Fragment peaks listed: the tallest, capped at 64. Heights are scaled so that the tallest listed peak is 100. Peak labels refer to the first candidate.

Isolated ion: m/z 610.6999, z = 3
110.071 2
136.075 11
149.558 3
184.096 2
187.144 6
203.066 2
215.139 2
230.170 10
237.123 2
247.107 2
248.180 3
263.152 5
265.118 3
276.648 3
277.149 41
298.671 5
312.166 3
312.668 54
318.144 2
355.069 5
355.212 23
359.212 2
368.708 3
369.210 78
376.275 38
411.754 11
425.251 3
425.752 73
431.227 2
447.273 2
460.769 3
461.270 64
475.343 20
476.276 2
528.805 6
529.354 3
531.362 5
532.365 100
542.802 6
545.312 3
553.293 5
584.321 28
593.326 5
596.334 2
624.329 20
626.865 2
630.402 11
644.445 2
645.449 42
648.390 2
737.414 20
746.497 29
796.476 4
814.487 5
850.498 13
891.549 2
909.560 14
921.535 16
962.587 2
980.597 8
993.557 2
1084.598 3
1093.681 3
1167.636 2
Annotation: [(376.275, "y1 +K[TMT6plex]"), (475.343, "y2 +V"), (532.365, "y3 +G"), (645.449, "y4 +L"), (746.497, "y5 +T"), (909.560, "y6 +Y"), (980.597, "y7 +A"), (1093.681, "y8 +L"), (359.212, "b1 +[TMT6plex]-E"), (553.293, "b2 +H[Carbamidomethyl]"), (277.149, "b2(2+)"), (624.329, "b3 +A"), (312.668, "b3(2+)"), (737.414, "b4 +L"), (369.210, "b4(2+)"), (850.498, "b5 +L"), (425.752, "b5(2+)"), (921.535, "b6 +A"), (461.270, "b6(2+)"), (1084.598, "b7 +Y"), (542.802, "b7(2+)"), (593.326, "b8(2+) +T"), (891.549, "y6-H2O"), (962.587, "y7-H2O"), (630.402, "y10-H2O(2+)"), (1167.636, "b8-H2O"), (584.321, "b8-H2O(2+)"), (596.334, "a3"), (187.144, "TL-CO internal"), (215.139, "TL internal"), (237.123, "YT-CO internal"), (247.107, "YT-H2O internal"), (265.118, "YT internal"), (110.071, "Imm-H"), (136.075, "Imm-Y"), (230.170, "whole tag")]
Suggested sequence: [TMT6plex]-EH[Carbamidomethyl]ALLAYTLGVK[TMT6plex] (probable)
Modified residues: a TMT 6/10/11-plex tag on the N-terminus, carbamidomethylation on H2 and a TMT 6/10/11-plex tag on K12; Formula: C79[13C]8H142N18[15N]2O22; Mass error: -2.1 ppm; Explained intensity: 86%; Cleavages seen: 11 of 11; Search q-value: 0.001; Protein's organism: Chaetomium thermophilum; Measured neutral mass: 1829.078 Da; Residues the ladder does not order: none

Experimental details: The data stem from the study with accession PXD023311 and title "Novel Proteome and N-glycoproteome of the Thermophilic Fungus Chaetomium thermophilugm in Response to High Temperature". Organism: Thermochaetoides thermophila. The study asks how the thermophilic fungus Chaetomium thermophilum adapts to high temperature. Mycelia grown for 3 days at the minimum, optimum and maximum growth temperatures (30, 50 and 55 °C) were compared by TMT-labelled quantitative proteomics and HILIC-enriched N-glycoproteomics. Sample details: strain: CGMCC 3.17990; material: mycelium; medium: CCM medium; time: 3 days growth; temperature: 30, 50 and 55 °C mixed in one TMT set; fraction: 17. Digestion was done with trypsin. The measurements used Q Exactive Plus as the mass spectrometer and HCD for fragmentation.